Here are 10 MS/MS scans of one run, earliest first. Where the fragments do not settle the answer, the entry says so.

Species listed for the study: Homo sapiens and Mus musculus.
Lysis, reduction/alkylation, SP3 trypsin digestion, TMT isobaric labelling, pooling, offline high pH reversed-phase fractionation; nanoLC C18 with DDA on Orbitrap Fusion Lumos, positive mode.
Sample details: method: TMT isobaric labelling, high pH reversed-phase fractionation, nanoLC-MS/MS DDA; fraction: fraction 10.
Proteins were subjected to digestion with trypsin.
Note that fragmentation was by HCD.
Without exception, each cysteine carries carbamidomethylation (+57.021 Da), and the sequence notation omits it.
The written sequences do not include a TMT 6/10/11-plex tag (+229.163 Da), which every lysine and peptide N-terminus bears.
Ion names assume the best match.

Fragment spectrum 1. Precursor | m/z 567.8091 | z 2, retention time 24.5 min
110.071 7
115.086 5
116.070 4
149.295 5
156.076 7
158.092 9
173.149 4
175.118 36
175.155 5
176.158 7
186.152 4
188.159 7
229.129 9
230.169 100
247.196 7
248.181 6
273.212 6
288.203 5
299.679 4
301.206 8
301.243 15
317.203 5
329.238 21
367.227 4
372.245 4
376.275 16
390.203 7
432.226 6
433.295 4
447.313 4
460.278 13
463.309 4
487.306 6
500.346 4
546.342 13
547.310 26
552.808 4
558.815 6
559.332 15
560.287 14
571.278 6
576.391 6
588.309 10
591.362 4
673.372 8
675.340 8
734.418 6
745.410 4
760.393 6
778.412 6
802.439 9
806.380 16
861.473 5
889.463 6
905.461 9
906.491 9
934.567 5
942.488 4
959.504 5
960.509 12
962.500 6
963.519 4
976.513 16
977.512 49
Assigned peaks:
* 175.118 = y1
* 588.309 = y6
* 675.340 = y7
* 806.380 = y8
* 329.238 = b1
* 460.278 = b2
* 547.310 = b3
* 745.410 = b5
* 802.439 = b6
* 889.463 = b7
* 158.092 = y1-NH3
* 229.129 = y2-NH3
* 571.278 = y6-NH3
* 942.488 = b8-H2O
* 301.243 = a1
* 861.473 = a7
* 230.169 = tag ion
Shortlist:
#1 VMSPTGSAR	99%

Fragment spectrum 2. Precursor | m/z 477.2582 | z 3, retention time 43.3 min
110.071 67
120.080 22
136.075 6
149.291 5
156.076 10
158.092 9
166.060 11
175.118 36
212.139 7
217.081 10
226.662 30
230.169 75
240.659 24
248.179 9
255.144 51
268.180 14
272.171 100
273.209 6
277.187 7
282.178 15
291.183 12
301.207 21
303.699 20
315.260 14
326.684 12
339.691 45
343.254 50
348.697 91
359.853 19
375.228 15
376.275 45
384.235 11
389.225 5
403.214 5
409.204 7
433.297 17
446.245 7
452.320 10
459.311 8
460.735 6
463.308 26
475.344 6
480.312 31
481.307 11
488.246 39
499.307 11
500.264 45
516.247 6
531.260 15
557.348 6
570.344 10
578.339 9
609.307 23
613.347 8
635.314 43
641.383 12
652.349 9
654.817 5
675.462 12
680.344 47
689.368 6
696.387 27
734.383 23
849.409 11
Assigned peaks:
* 175.118 = y1
* 272.171 = y2
* 488.246 = y4
* 635.314 = y5
* 734.383 = y6
* 849.409 = y7
* 343.254 = b1
* 480.312 = b2
* 240.659 = b2++
* 291.183 = b3++
* 696.387 = b4
* 348.697 = b4++
* 158.092 = y1-NH3
* 255.144 = y2-NH3
* 282.178 = b3-H2O++
* 339.691 = b4-H2O++
* 389.225 = b5-H2O++
* 315.260 = a1
* 452.320 = a2
* 217.081 = internal TD
* 110.071 = imm H
* 120.080 = imm F
* 230.169 = tag ion
Shortlist:
#1 IHTDVFSEPR	99%

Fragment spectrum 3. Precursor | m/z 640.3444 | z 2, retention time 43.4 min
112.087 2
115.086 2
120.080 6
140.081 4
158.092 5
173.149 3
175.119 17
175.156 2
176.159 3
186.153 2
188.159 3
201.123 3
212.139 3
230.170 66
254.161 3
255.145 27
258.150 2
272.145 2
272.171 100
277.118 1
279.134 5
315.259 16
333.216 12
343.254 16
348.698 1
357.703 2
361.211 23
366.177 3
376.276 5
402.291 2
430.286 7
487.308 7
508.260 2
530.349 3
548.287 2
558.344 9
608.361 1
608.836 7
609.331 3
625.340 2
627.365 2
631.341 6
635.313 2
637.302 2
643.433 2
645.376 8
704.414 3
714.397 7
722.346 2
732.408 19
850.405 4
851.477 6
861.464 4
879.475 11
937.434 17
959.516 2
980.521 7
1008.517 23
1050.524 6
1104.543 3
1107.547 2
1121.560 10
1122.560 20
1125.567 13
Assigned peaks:
* 175.119 = y1
* 272.171 = y2
* 548.287 = y4
* 635.313 = y5
* 722.346 = y6
* 850.405 = y8
* 937.434 = y9
* 343.254 = b1
* 430.286 = b2
* 487.308 = b3
* 558.344 = b4
* 645.376 = b5
* 732.408 = b6
* 879.475 = b7
* 1008.517 = b8
* 158.092 = y1-NH3
* 254.161 = y2-H2O
* 255.145 = y2-NH3
* 627.365 = b5-H2O
* 714.397 = b6-H2O
* 861.464 = b7-H2O
* 315.259 = a1
* 402.291 = a2
* 530.349 = a4
* 704.414 = a6
* 851.477 = a7
* 980.521 = a8
* 631.341 = precursor-H2O++
* 277.118 = internal FE
* 112.087 = imm R-NH3
* 120.080 = imm F
* 230.170 = tag ion
Shortlist:
#1 ISGASSFEPR	99%

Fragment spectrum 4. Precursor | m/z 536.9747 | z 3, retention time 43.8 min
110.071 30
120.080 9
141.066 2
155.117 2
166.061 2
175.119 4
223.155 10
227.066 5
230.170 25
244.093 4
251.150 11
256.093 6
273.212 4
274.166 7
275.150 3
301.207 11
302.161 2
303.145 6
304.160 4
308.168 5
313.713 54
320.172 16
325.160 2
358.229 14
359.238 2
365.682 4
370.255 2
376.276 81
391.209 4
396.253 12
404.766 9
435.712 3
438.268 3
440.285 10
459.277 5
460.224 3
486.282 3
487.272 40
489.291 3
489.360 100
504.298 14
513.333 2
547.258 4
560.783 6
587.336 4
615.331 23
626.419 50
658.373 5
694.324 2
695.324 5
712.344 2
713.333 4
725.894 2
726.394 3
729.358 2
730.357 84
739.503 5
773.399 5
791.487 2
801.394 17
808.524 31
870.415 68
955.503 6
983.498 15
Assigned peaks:
* 376.276 = y1
* 489.360 = y2
* 626.419 = y3
* 313.713 = y3++
* 739.503 = y4
* 370.255 = y4++
* 808.524 = y5
* 404.766 = y5++
* 440.285 = y6++
* 301.207 = b1
* 358.229 = b2
* 487.272 = b3
* 615.331 = b4
* 730.357 = b5
* 801.394 = b6
* 870.415 = b7
* 983.498 = b8
* 560.783 = b9++
* 396.253 = y5-NH3++
* 712.344 = b5-H2O
* 713.333 = b5-NH3
* 273.212 = a1
* 459.277 = a3
* 587.336 = a4
* 773.399 = a6
* 955.503 = a8
* 141.066 = internal AS[Dehydrated]
* 223.155 = internal IH-CO
* 244.093 = internal QD
* 251.150 = internal IH
* 256.093 = internal DAS[Dehydrated]
* 302.161 = internal S[Dehydrated]IH-H2O
* 320.172 = internal S[Dehydrated]IH
* 391.209 = internal AS[Dehydrated]IH
* 110.071 = imm H
* 230.170 = tag ion
Shortlist:
#1 AGEQDAS[Dehydrated]IHLK	90%

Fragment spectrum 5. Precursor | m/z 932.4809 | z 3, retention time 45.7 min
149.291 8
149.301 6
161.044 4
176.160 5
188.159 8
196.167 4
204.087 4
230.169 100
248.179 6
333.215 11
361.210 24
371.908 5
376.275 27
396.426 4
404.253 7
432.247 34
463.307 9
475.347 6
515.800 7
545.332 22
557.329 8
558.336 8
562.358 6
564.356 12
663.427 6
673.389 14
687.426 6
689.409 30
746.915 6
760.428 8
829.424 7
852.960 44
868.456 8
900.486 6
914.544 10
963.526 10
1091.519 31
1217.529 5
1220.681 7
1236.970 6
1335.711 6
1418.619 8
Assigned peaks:
* 376.275 = y1
* 463.307 = y2
* 564.356 = y3
* 663.427 = y4
* 963.526 = y7
* 689.409 = y9++
* 746.915 = y10++
* 852.960 = y12++
* 361.210 = b1
* 432.247 = b2
* 545.332 = b3
* 673.389 = b4
* 760.428 = b5
* 1091.519 = b8
* 1418.619 = b11
* 333.215 = a1
* 404.253 = a2
* 230.169 = tag ion
Shortlist:
#1 MALQSSEDPDDGKGENVTSK	99%

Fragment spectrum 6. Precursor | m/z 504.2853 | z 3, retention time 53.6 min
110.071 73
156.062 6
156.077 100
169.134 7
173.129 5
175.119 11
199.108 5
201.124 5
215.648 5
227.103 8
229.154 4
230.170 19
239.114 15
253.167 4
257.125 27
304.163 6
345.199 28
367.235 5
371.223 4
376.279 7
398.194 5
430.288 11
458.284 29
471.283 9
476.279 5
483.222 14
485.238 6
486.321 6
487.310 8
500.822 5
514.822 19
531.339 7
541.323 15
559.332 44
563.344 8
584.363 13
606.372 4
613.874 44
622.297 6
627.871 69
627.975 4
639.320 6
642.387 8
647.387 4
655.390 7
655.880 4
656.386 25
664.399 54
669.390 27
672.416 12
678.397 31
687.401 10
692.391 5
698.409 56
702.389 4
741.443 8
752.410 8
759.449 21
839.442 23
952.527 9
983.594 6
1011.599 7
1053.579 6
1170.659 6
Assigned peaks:
* 156.077 = y1
* 257.125 = y2
* 483.222 = y4
* 639.320 = y5
* 752.410 = y6
* 839.442 = y7
* 952.527 = y8
* 1053.579 = y9
* 345.199 = b1
* 458.284 = b2
* 559.332 = b3
* 672.416 = b4
* 759.449 = b5
* 514.822 = b7++
* 563.344 = b8++
* 627.871 = b9++
* 678.397 = b10++
* 239.114 = y2-H2O
* 622.297 = y5-NH3
* 541.323 = b3-H2O
* 741.443 = b5-H2O
* 1011.599 = b7-NH3
* 669.390 = b10-H2O++
* 430.288 = a2
* 531.339 = a3
* 173.129 = internal LS-CO
* 199.108 = internal PE-CO
* 201.124 = internal LS
* 227.103 = internal PE
* 110.071 = imm H
* 230.170 = tag ion
Shortlist:
#1 DITLSIRPETH	99%

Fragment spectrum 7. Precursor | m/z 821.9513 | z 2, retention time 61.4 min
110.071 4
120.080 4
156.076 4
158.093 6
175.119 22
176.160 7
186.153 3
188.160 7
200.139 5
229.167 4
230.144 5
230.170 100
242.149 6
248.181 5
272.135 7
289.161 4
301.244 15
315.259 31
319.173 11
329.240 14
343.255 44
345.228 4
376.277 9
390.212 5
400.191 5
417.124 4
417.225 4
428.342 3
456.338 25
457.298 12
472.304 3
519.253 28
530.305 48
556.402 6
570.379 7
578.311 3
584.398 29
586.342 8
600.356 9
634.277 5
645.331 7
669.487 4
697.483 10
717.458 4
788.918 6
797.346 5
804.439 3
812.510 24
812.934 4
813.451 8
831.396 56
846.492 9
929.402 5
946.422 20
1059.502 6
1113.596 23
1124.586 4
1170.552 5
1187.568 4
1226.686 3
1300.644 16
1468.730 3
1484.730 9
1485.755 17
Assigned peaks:
* 175.119 = y1
* 289.161 = y2
* 417.225 = y3
* 530.305 = y4
* 645.331 = y5
* 831.396 = y7
* 946.422 = y8
* 1059.502 = y9
* 1187.568 = y10
* 1300.644 = y11
* 343.255 = b1
* 456.338 = b2
* 584.398 = b3
* 697.483 = b4
* 812.510 = b5
* 1113.596 = b8
* 1226.686 = b9
* 158.093 = y1-NH3
* 272.135 = y2-NH3
* 400.191 = y3-NH3
* 929.402 = y8-NH3
* 1170.552 = y10-NH3
* 315.259 = a1
* 428.342 = a2
* 556.402 = a3
* 669.487 = a4
* 242.149 = internal LQ
* 417.124 = internal N[Deamidated]GED
* 230.170 = tag ion
Shortlist:
#1 ILQIN[Deamidated]GEDIQNR	99%

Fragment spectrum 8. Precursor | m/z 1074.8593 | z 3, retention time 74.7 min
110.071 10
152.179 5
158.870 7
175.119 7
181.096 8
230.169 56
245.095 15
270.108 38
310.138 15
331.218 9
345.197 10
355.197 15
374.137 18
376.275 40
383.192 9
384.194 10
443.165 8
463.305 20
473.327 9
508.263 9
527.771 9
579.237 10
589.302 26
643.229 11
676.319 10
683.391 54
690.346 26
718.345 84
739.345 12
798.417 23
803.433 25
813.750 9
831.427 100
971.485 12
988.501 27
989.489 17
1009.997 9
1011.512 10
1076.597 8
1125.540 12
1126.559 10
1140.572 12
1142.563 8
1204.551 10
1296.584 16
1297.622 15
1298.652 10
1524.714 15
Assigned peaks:
* 376.275 = y1
* 463.305 = y2
* 683.391 = y4
* 798.417 = y5
* 988.501 = y6
* 1125.540 = y7
* 1009.997 = y17++
* 331.218 = b1
* 589.302 = b3
* 718.345 = b4
* 831.427 = b5
* 1204.551 = b8
* 1011.512 = b7-CH4SO
* 690.346 = a4
* 803.433 = a5
* 245.095 = internal PM[Oxidation]
* 270.108 = internal PGD
* 374.137 = internal PM[Oxidation]E
* 383.192 = internal PGDI
* 443.165 = internal HW[Trp->Kynurenin]D
* 110.071 = imm H
* 230.169 = tag ion
Shortlist:
#1 TEEEIPM[Oxidation]EPGDIIGVAGNHW[Trp->Kynurenin]DGYSK	35%

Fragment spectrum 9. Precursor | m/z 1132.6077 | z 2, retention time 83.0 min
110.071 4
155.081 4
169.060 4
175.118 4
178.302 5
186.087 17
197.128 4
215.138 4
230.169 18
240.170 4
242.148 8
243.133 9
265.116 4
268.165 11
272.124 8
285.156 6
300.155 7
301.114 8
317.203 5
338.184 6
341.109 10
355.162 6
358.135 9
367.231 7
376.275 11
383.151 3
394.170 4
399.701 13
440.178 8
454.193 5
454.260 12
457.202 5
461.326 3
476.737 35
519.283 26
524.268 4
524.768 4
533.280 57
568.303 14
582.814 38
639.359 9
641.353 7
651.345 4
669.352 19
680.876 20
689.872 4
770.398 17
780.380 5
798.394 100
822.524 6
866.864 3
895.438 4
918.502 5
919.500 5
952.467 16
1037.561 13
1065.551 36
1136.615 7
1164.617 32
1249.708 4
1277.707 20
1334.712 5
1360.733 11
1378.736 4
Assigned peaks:
* 317.203 = b1
* 454.260 = b2
* 568.303 = b3
* 669.352 = b4
* 798.394 = b5
* 895.438 = b6
* 952.467 = b7
* 1065.551 = b8
* 1164.617 = b9
* 1277.707 = b10
* 639.359 = b10++
* 1378.736 = b11
* 689.872 = b11++
* 242.148 = y2-H2O
* 243.133 = y2-NH3
* 300.155 = y3-NH3
* 651.345 = b4-H2O
* 780.380 = b5-H2O
* 1360.733 = b11-H2O
* 680.876 = b11-H2O++
* 641.353 = a4
* 770.398 = a5
* 1037.561 = a8
* 1249.708 = a10
* 155.081 = internal PG
* 186.087 = internal GQ
* 197.128 = internal LT-H2O
* 215.138 = internal LT
* 268.165 = internal PGL
* 272.124 = internal GDV
* 285.156 = internal VGQ
* 301.114 = internal QGD
* 358.135 = internal GQGD
* 367.231 = internal PGLV
* 110.071 = imm H
* 230.169 = tag ion
Shortlist:
#1 SHNTEPGLVLTLGQGDVGQL	99%

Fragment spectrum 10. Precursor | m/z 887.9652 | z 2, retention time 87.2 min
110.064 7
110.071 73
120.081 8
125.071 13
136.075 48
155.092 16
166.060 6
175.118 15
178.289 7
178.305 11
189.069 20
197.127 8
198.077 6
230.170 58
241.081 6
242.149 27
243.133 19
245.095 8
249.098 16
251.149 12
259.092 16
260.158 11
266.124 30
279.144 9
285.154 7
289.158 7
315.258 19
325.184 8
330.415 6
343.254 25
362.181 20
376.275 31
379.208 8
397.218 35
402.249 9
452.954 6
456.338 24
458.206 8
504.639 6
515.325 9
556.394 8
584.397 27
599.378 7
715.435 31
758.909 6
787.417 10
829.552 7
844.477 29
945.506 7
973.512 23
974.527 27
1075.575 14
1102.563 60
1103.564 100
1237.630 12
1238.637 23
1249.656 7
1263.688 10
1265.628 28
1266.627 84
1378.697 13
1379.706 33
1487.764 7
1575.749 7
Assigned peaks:
* 260.158 = y2
* 397.218 = y3
* 343.254 = b1
* 456.338 = b2
* 584.397 = b3
* 715.435 = b4
* 844.477 = b5
* 973.512 = b6
* 1102.563 = b7
* 1265.628 = b8
* 1378.697 = b9
* 242.149 = y2-H2O
* 243.133 = y2-NH3
* 379.208 = y3-H2O
* 315.258 = a1
* 556.394 = a3
* 1237.630 = a8
* 110.071 = imm H
* 136.075 = imm Y
* 230.170 = tag ion
Shortlist:
#1 ILQMEEEYIHQL	99%